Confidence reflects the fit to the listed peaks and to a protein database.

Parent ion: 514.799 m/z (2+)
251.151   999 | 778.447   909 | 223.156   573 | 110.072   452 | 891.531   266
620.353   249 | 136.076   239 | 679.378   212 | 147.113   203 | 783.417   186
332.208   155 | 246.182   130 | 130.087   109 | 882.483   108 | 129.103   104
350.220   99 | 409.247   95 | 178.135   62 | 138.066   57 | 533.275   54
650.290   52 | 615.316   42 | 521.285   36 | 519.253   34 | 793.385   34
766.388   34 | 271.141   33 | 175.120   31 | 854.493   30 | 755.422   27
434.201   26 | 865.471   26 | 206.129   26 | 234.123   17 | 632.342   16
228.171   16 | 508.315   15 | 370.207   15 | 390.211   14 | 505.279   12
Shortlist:
#1 HLVGNVYVK (prob. 99%)
Calculated monoisotopic mass: 1027.5815 Da
Matched intensity: 92%
Peak identities: [(110.072, "imm H"), (129.103, "y1-H2O"), (130.087, "y1-NH3"), (136.076, "imm Y"), (147.113, "y1"), (223.156, "a2"), (228.171, "y2-H2O"), (246.182, "y2"), (251.151, "b2"), (271.141, "int(VGN)"), (332.208, "b3-H2O"), (350.220, "b3"), (370.207, "int(VGNV)"), (409.247, "y3"), (434.201, "int(GNVY)"), (508.315, "y4"), (521.285, "b5"), (620.353, "b6"), (679.378, "y6"), (755.422, "a7"), (766.388, "b7-NH3"), (778.447, "y7"), (783.417, "b7"), (854.493, "a8"), (882.483, "b8"), (891.531, "y8")]

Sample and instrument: The biological material was derived from Homo sapiens. Fragment ions were generated by HCD.